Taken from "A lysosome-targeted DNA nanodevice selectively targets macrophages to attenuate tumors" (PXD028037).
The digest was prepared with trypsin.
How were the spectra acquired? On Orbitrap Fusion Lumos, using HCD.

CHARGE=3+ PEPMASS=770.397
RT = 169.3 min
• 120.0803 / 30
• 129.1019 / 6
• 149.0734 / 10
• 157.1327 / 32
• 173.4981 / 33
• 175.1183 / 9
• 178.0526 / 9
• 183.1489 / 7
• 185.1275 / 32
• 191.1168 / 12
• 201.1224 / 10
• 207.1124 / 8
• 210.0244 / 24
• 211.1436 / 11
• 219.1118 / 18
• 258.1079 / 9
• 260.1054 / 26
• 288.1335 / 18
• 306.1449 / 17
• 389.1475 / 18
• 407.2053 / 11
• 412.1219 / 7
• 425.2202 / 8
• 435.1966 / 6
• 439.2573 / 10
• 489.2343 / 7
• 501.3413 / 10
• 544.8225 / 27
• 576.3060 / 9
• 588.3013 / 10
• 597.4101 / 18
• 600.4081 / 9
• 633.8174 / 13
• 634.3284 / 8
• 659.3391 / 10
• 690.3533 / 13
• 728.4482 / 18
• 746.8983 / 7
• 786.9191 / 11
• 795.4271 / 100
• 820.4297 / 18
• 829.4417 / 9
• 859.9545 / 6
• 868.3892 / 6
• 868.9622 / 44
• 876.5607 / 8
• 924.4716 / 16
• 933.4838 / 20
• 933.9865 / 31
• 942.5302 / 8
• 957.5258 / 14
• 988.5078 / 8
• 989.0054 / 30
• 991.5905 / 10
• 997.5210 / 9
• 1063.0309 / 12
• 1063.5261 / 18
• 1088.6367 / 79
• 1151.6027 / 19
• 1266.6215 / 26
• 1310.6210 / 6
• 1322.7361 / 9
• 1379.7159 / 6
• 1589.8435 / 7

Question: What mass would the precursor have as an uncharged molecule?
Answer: It is 2308.169 Da, since (m/z − 1.00728) × 3 gives that value.

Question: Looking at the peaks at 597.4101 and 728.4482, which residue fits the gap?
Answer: The gap is 131.0381, which matches methionine (M), residue mass 131.0405.

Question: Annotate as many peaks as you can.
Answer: 175.1183 -> y1 +R | 597.4101 -> y5 | 728.4482 -> y6 +M | 957.5258 -> y8 +ND | 1151.6027 -> y10 +GH | 576.3060 -> y10 2+ | 1266.6215 -> y11 +D | 633.8174 -> y11 2+ | 1379.7159 -> y12 +I | 690.3533 -> y12 2+ | 746.8983 -> y13 2+ +L | 1589.8435 -> y14 +P | 795.4271 -> y14 2+ | 868.9622 -> y15 2+ +F | 933.4838 -> y16 2+ +E | 997.5210 -> y17 2+ +Q | 1063.0309 -> y18 2+ +M | 185.1275 -> b2 +AL | 786.9191 -> y14-NH3 2+ | 859.9545 -> y15-H2O 2+ | 924.4716 -> y16-H2O 2+ | 988.5078 -> y17-H2O 2+ | 989.0054 -> y17-NH3 2+ | 157.1327 -> a2 | 183.1489 -> int. PL-CO | 211.1436 -> int. PL | 258.1079 -> int. QE | 260.1054 -> int. MQ | 389.1475 -> int. MQE | 439.2573 -> int. PLID | 120.0803 -> F immonium | 933.9865 -> y16 2+ iso1 | 1063.5261 -> y18 2+ iso1

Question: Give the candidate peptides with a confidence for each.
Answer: {"ALMQEFPLIDGHNDMPLVLR": 0.99}

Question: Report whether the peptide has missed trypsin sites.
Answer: None present.

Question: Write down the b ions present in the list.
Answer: b2.